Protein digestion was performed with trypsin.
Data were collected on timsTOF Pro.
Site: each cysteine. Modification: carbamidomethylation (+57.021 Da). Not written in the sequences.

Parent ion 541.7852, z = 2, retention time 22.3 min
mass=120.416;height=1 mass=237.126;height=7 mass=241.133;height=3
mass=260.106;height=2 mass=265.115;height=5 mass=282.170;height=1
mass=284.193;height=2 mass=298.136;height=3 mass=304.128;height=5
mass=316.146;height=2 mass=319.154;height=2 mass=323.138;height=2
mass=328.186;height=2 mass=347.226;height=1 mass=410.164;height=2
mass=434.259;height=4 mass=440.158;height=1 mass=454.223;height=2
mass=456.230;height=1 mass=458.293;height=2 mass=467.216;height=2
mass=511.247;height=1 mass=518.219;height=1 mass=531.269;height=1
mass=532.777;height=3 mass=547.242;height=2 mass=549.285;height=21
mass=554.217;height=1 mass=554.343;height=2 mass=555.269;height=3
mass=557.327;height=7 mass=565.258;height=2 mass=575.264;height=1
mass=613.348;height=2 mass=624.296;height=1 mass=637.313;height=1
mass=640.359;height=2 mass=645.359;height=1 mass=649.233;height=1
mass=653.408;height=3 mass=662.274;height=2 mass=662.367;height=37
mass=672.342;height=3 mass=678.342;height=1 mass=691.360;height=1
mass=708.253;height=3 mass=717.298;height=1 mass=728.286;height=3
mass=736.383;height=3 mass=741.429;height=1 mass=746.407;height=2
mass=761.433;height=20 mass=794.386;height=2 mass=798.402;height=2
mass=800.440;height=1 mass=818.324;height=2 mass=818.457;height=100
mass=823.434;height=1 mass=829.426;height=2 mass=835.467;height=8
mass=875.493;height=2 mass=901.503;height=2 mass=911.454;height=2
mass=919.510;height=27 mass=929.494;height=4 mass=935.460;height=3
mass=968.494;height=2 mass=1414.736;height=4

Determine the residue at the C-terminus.
Lysine [K].

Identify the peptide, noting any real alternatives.
YTGVIDSLSK [near certain, 99%]

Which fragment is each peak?
237.126 (a2), 265.115 (b2), 298.136 (internal IDS-H2O), 304.128 (b3-H2O), 316.146 (internal IDS), 328.186 (internal VID), 347.226 (y3), 434.259 (y4), 531.269 (y5-H2O), 532.777 (parent-H2O^2), 549.285 (y5), 662.367 (y6), 761.433 (y7), 800.440 (y8-H2O), 818.457 (y8), 901.503 (y9-H2O), 919.510 (y9)

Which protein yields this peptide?
1,3-beta-glucanosyltransferase (PDIGIT_LOCUS15504, A0A9W4UVM2), residues 149 to 158.

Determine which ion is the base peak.
The signal at m/z 818.457 is annotated y8: the last 8 residues (GVIDSLSK), charge 1+.

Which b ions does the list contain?
b2.